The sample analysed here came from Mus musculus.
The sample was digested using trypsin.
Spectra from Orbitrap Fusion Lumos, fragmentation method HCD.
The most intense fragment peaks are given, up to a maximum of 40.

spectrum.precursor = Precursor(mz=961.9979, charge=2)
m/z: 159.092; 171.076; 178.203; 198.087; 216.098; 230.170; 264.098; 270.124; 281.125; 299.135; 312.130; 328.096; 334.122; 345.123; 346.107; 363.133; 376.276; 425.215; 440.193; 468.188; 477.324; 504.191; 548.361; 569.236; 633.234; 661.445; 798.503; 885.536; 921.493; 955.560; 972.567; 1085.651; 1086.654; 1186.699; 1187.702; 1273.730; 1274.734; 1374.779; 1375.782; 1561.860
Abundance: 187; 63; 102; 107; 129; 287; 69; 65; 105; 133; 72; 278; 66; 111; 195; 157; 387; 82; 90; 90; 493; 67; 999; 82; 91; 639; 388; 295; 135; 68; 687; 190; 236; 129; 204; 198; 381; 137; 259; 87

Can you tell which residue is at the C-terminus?
The residue is lysine (K).

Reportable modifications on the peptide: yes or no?
Reportable modification: yes; oxidation on M3 and a TMT 6/10/11-plex tag on K15.

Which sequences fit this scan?
1) QSM(+15.99)WTSTISSHLATK(+229.16), 99%

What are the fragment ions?
m/z 159.092: Imm-W
m/z 198.087: b2-H2O
m/z 216.098: b2
m/z 230.170: tag ion
m/z 299.135: b3-CH4SO
m/z 312.130: SSH internal
m/z 334.122: M(+15.99)W internal
m/z 345.123: b3-H2O
m/z 346.107: b3-NH3
m/z 363.133: b3
m/z 376.276: y1
m/z 425.215: ISSH internal
m/z 477.324: y2
m/z 548.361: y3
m/z 633.234: b5-NH3
m/z 661.445: y4
m/z 798.503: y5
m/z 885.536: y6
m/z 972.567: y7
m/z 1085.651: y8
m/z 1086.654: y8 13C
m/z 1186.699: y9
m/z 1273.730: y10
m/z 1374.779: y11

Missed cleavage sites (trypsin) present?
No.

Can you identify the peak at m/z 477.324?
m/z 477.324 corresponds to y2, i.e. the last 2 residues (TK), charge 1+.